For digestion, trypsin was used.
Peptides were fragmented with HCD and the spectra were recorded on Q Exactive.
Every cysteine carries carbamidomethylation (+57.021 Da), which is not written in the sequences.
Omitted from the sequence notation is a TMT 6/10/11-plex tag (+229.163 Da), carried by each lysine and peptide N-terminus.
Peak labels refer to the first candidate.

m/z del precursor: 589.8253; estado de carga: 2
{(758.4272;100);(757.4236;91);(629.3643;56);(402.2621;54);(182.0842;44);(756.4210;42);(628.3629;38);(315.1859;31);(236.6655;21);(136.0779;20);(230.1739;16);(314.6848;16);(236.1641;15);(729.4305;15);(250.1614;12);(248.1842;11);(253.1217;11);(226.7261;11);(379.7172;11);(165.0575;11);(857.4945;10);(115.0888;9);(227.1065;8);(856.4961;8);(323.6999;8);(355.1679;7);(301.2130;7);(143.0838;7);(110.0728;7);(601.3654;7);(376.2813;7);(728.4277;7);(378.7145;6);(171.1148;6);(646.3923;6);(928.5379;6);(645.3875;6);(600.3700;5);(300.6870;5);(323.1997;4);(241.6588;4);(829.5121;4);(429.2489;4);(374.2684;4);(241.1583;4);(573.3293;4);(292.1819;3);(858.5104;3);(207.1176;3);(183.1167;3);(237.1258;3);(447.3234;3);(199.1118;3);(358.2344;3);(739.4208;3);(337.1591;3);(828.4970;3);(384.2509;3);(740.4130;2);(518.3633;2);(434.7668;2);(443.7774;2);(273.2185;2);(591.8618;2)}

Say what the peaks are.
| m/z | ion |
|---|---|
| 182.0842 | y1 |
| 253.1217 | y2 |
| 301.2130 | b1 |
| 402.2621 | b2 |
| 628.3629 | b4 |
| 756.4210 | b5 |
| 384.2509 | b2-H2O |
| 273.2185 | a1 |
| 374.2684 | a2 |
| 600.3700 | a4 |
| 728.4277 | a5 |
| 337.1591 | internal PEQ-H2O |
| 355.1679 | internal PEQ |
| 136.0779 | immonium Y |
| 230.1739 | tag ion |

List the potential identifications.
ATPEQVAAY
Match confidence: 99%

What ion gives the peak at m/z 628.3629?
m/z 628.3629 represents b4, namely the first 4 residues (ATPE), charge 1+.

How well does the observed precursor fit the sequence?
We calculate m/z 589.8164, so the error is +15.1 ppm.